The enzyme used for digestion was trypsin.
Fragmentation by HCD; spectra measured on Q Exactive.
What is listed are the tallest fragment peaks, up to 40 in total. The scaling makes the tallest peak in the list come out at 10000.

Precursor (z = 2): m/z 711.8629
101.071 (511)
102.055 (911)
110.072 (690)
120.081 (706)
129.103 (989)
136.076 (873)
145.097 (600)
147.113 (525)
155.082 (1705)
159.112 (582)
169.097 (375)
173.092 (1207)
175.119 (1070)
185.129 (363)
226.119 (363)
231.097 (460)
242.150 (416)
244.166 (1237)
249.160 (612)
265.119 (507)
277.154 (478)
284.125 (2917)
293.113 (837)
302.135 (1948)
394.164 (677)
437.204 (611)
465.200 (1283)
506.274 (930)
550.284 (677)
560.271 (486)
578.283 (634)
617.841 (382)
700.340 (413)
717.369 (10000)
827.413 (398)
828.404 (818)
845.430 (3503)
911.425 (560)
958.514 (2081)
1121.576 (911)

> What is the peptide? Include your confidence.
ATEYLQPNPAYR
Est. probability: 0.99

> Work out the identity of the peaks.
| m/z | ion |
|---|---|
| 175.12 | y(1) +R |
| 506.27 | y(4) +PAY |
| 717.37 | y(6) +PN |
| 845.43 | y(7) +Q |
| 958.51 | y(8) +L |
| 1121.58 | y(9) +Y |
| 173.09 | b(2) +AT |
| 302.14 | b(3) +E |
| 465.20 | b(4) +Y |
| 578.28 | b(5) +L |
| 700.34 | y(6)-NH3 |
| 828.40 | y(7)-NH3 |
| 155.08 | b(2)-H2O |
| 284.13 | b(3)-H2O |
| 560.27 | b(5)-H2O |
| 145.10 | a(2) |
| 437.20 | a(4) |
| 550.28 | a(5) |
| 169.10 | internal-PA |
| 226.12 | internal-QP |
| 231.10 | internal-TE |
| 242.15 | internal-LQ |
| 249.16 | internal-YL-CO |
| 265.12 | internal-EY-CO |
| 277.15 | internal-YL |
| 293.11 | internal-EY |
| 394.16 | internal-TEY |
| 101.07 | imm Q |
| 102.06 | imm E |
| 136.08 | imm Y |

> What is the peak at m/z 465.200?
m/z 465.200 is due to b(4), that is, the first 4 residues (ATEY), charge 1+.

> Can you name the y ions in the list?
y1, y4, y6, y7, y8 and y9.

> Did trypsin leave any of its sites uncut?
No missed cleavages.

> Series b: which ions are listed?
b2, b3, b4 and b5.